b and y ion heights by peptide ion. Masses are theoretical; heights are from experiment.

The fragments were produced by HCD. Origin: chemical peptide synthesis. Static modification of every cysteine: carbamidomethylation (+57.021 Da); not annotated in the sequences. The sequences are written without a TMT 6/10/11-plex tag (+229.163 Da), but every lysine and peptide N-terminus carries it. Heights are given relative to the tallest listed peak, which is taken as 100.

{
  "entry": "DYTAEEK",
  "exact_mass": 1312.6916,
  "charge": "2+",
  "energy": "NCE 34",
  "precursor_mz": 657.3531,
  "ions": [[345.197, 100, "b1"], [376.276, 67, "y1"], [505.318, 54, "y2"], [508.260, 39, "b2"], [609.308, 38, "b3"], [634.361, 29, "y3"], [680.345, 28, "b4"], [705.398, 48, "y4"], [806.446, 45, "y5"], [809.388, 50, "b5"], [938.430, 38, "b6"], [969.509, 58, "y6"]]
}

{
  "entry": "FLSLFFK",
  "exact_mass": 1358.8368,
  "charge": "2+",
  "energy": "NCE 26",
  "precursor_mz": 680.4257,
  "ions": [[376.276, 57, "y1"], [377.239, 84, "b1"], [490.323, 86, "b2"], [523.344, 64, "y2"], [577.355, 51, "b3"], [670.413, 93, "y3"], [690.439, 71, "b4"], [783.497, 44, "y4"], [837.507, 59, "b5"], [870.529, 100, "y5"], [983.613, 85, "y6"], [984.576, 56, "b6"]]
}

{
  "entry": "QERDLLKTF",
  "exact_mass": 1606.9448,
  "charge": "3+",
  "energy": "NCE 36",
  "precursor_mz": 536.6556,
  "ions": [[120.081, 28, "imm(F)"], [166.086, 35, "y1"], [267.134, 33, "y2"], [322.190, 23, "b3^2+"], [358.229, 26, "b1"], [379.703, 100, "b4^2+"], [436.245, 11, "b5^2+"], [487.271, 42, "b2"], [492.787, 16, "b6^2+"], [561.348, 33, "y7^2+"], [624.392, 100, "y3"], [643.372, 14, "b3"], [737.476, 65, "y4"], [758.399, 23, "b4"], [850.560, 67, "y5"], [965.587, 26, "y6"], [984.568, 25, "b6"]]
}

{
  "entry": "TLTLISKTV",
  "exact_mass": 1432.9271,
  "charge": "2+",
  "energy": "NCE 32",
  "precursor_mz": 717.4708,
  "ions": [[331.218, 84, "b1"], [332.216, 6, "y4^2+"], [444.302, 69, "b2"], [445.300, 11, "y6^2+"], [545.350, 59, "b3"], [576.392, 23, "y3"], [608.407, 100, "b7^2+"], [658.434, 72, "b4"], [658.931, 87, "b8^2+"], [663.424, 91, "y4"], [771.518, 58, "b5"], [776.508, 56, "y5"], [858.550, 14, "b6"], [889.592, 30, "y6"], [990.640, 41, "y7"], [1103.724, 30, "y8"]]
}

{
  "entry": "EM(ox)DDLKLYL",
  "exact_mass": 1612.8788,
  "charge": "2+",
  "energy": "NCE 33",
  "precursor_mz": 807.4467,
  "ions": [[295.165, 5, "y2"], [359.213, 53, "b1"], [506.248, 9, "b2"], [603.826, 61, "b6^2+"], [621.275, 42, "b3"], [660.368, 96, "b7^2+"], [736.302, 55, "b4"], [741.899, 100, "b8^2+"], [765.507, 22, "y4"], [849.386, 7, "b5"], [878.591, 82, "y5"], [993.618, 46, "y6"], [1108.645, 8, "y7"], [1206.644, 2, "b6"], [1255.681, 7, "y8"]]
}

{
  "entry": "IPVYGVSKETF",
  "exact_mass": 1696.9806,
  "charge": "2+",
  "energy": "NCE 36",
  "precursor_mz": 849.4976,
  "ions": [[166.086, 1, "y1"], [343.254, 83, "b1"], [440.307, 5, "b2"], [539.375, 9, "b3"], [580.313, 1, "y8^2+"], [651.913, 2, "b8^2+"], [678.374, 2, "y10^2+"], [702.439, 11, "b4"], [716.434, 4, "b9^2+"], [753.434, 14, "y4"], [759.460, 5, "b5"], [766.958, 3, "b10^2+"], [840.466, 40, "y5"], [858.529, 4, "b6"], [939.535, 8, "y6"], [945.561, 3, "b7"], [996.556, 30, "y7"], [1159.620, 33, "y8"], [1258.688, 8, "y9"], [1355.741, 100, "y10"]]
}

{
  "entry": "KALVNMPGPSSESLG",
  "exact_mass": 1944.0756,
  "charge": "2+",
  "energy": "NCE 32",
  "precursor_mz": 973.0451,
  "ions": [[189.123, 3, "y2"], [276.155, 2, "y3"], [492.230, 2, "y5"], [587.428, 29, "b1"], [606.881, 9, "b7^2+"], [635.391, 47, "b8^2+"], [658.465, 24, "b2"], [676.315, 14, "y7"], [683.918, 1, "b9^2+"], [727.434, 18, "b10^2+"], [733.336, 4, "y8"], [770.950, 10, "b11^2+"], [771.549, 33, "b3"], [830.389, 63, "y9"], [835.471, 31, "b12^2+"], [870.618, 33, "b4"], [878.987, 24, "b13^2+"], [935.529, 8, "b14^2+"], [961.430, 5, "y10"], [984.661, 100, "b5"], [1115.701, 92, "b6"], [1212.754, 2, "b7"], [1269.775, 18, "b8"], [1453.860, 2, "b10"]]
}

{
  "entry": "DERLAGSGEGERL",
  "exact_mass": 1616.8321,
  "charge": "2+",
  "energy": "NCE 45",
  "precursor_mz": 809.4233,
  "ions": [[132.102, 5, "y1"], [288.203, 44, "y2"], [345.197, 100, "b1"], [474.267, 52, "y4"], [508.272, 8, "b8^2+"], [572.793, 30, "b9^2+"], [601.304, 10, "b10^2+"], [630.341, 20, "b3"], [637.328, 43, "y12^2+"], [660.331, 8, "y6"], [665.825, 11, "b11^2+"], [743.876, 21, "b12^2+"], [747.363, 8, "y7"], [804.385, 21, "y8"], [875.422, 69, "y9"], [988.506, 27, "y10"], [1144.580, 12, "b9"]]
}

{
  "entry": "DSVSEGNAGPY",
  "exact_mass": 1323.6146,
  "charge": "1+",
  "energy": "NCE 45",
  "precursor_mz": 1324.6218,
  "ions": [[279.134, 14, "y2"], [345.197, 100, "b1"], [432.229, 86, "b2"], [531.298, 21, "b3"], [618.330, 12, "b4"], [747.372, 6, "b5"], [804.394, 5, "b6"], [918.437, 2, "b7"]]
}

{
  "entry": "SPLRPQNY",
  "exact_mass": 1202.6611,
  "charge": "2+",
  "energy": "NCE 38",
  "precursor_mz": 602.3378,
  "ions": [[182.081, 8, "y1"], [296.124, 12, "y2"], [317.202, 100, "b1"], [342.224, 30, "b4^2+"], [390.750, 2, "b5^2+"], [414.255, 4, "b2"], [424.183, 4, "y3"], [454.779, 14, "b6^2+"], [511.801, 24, "b7^2+"], [521.235, 35, "y4"], [527.339, 34, "b3"], [677.337, 4, "y5"], [683.440, 12, "b4"], [790.421, 5, "y6"], [887.473, 70, "y7"], [908.552, 2, "b6"]]
}